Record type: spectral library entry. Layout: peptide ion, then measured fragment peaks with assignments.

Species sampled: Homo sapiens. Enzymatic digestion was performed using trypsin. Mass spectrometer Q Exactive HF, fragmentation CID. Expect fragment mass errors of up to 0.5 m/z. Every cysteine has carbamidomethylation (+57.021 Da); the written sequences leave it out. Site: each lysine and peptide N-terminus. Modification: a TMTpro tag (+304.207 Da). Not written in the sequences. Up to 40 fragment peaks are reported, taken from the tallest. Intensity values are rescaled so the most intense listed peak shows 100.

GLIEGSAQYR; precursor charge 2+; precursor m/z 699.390
287.17	4	?
302.19	13	?
303.20	8	?
304.23	4	?
323.21	10	?
377.26	100	?
378.03	6	?
452.30	19	?
453.23	3	?
475.32	5	b2+
487.22	4	?
491.33	3	?
588.41	6	b3+
597.86	5	?
624.38	75	y5+
625.38	43	?
626.38	25	?
633.25	3	?
654.39	6	?
655.37	7	?
669.41	6	?
681.39	29	y6+
682.40	5	y6+ M+1
690.55	5	p-H2O++
717.40	6	b4+
726.54	73	?
810.42	5	y7+
923.48	4	y8+
970.29	15	?
971.09	5	?
1060.61	3	b8+
1108.55	4	?
1236.59	3	?
1237.64	9	?
1238.67	4	?
1239.63	6	?
1240.65	13	?
1241.66	8	?
1242.60	12	?
1243.59	7	?
Chance of being right: 0.99